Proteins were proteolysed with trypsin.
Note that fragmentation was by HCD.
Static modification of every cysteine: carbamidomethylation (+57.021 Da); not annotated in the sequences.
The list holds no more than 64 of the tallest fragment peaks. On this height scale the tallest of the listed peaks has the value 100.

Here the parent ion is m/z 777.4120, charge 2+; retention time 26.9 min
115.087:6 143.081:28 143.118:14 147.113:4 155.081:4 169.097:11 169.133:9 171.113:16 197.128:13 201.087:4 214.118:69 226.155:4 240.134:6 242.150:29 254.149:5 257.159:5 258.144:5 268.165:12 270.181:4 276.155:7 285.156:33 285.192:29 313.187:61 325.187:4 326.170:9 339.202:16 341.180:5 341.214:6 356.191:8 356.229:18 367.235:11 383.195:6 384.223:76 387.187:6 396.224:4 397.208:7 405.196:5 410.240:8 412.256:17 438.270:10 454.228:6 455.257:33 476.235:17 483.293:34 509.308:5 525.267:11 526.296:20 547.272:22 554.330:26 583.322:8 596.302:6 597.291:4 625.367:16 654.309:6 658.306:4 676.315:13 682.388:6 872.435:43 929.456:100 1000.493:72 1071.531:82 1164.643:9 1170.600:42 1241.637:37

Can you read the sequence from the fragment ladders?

For precursor m/z 777.4120 and charge 2+: neutral mass 1552.809 Da.

Take water plus a proton (19.018) as the start and read the y series from the C-terminus:
y1 147.113: +128.095 = K
y2 276.155: +129.042 = E
y3 405.196: +129.041 = E
y4 476.235: +71.039 = A
y5 547.272: +71.037 = A
y6 676.315: +129.043 = E
y8 872.435: +196.120 = perhaps P + V (order unknown)
y9 929.456: +57.021 = G
y10 1000.493: +71.037 = A
y11 1071.531: +71.038 = A
y12 1170.600: +99.069 = V
y13 1241.637: +71.037 = A
Spacing between the final y ion and MH+: 312.18 = a stretch that the mass alone does not identify

Reading the b ions from the N-terminus, with a proton (1.007) as the start:
b2 143.081: +142.074 = possibly A + A
b3 214.118: +71.037 = A
b4 313.187: +99.069 = V
b5 384.223: +71.036 = A
b6 483.293: +99.070 = V
b7 554.330: +71.037 = A
b8 625.367: +71.037 = A
b9 682.388: +57.021 = G

That gives <142.074>AVAVAAG<196.120>EAAEEK; these steps do not settle the rest.

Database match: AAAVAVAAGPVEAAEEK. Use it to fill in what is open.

AA weighs 142.074, for the gap of 142.074.
PV weighs 196.121, for the gap of 196.120.
Whole peptide: calculated 1552.810 Da, measured 1552.809.

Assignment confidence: secure, 99%
Fragment annotation: 147.113 [y1], 276.155 [y2], 405.196 [y3], 476.235 [y4], 547.272 [y5], 676.315 [y6], 872.435 [y8], 929.456 [y9], 1000.493 [y10], 1071.531 [y11], 1170.600 [y12], 1241.637 [y13], 143.081 [b2], 214.118 [b3], 313.187 [b4], 384.223 [b5], 483.293 [b6], 554.330 [b7], 625.367 [b8], 682.388 [b9], 258.144 [y2-H2O], 387.187 [y3-H2O], 658.306 [y6-H2O], 115.087 [a2], 285.192 [a4], 356.229 [a5], 143.118 [int AV-CO], 155.081 [int GP], 169.133 [int PV-CO], 171.113 [int AV], 197.128 [int PV], 201.087 [int EA], 242.150 [int AAV], 254.149 [int GPV], 270.181 [int VAV], 325.187 [int AGPV], 326.170 [int PVE], 383.195 [int GPVE], 397.208 [int PVEA], 597.291 [int PVEAAE]